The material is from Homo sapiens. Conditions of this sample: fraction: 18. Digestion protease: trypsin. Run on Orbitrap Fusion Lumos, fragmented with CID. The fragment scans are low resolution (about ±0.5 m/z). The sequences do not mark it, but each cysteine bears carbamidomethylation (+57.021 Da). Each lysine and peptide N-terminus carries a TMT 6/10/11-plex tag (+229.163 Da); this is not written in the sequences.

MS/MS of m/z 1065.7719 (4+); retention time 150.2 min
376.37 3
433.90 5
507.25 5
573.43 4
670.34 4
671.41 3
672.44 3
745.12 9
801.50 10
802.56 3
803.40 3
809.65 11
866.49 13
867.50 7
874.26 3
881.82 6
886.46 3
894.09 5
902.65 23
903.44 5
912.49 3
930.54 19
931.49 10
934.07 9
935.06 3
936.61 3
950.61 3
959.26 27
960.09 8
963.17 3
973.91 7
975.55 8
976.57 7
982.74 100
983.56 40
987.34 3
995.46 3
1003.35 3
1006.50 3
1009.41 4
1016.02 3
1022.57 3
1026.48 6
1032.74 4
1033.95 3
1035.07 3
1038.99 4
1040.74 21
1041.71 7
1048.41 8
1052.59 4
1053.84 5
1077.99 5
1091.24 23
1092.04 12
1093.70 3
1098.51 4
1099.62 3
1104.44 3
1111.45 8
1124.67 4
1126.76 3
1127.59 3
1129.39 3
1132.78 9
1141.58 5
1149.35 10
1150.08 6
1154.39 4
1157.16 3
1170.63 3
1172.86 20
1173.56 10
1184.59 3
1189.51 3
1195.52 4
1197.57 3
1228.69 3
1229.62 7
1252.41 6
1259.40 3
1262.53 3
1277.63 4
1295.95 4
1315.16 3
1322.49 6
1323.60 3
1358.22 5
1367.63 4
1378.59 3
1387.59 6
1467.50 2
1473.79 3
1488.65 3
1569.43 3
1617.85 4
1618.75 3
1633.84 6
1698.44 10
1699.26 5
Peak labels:
376.37,y1
507.25,y2
670.34,y3
866.49,y5
995.46,y6
1124.67,y7
934.07,y13 2+
982.74,y14 2+
1091.24,y16 2+
1172.86,y17 2+
573.43,b3
672.44,b4
801.50,b5
930.54,b6
1488.65,b11
745.12,b11 2+
1617.85,b12
809.65,b12 2+
959.26,b14 2+
1040.74,b15 2+
1149.35,b17 2+
912.49,b6-H2O
902.65,b13 2+ or a6
671.41,y3 M+1
802.56,b5 M+1
867.50,y5 M+1
931.49,b6 M+1
1618.75,b12 M+1
First choice: VLMVEEPSM(+15.99)NLEWLYGCPPPYHTFEEPVYMK [99%]
Mods: oxidation on M9 | Molecular formula: C191[13C]8H293N39[15N]2O54S4 | Share of listed intensity explained: 50% | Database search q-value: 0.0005 | Species: Homo sapiens | Measured neutral mass: 4259.058 Da | Order taken from the database: V1-M3, P7-L11, W13-L14, G16-C17, P19-F24, P27-V28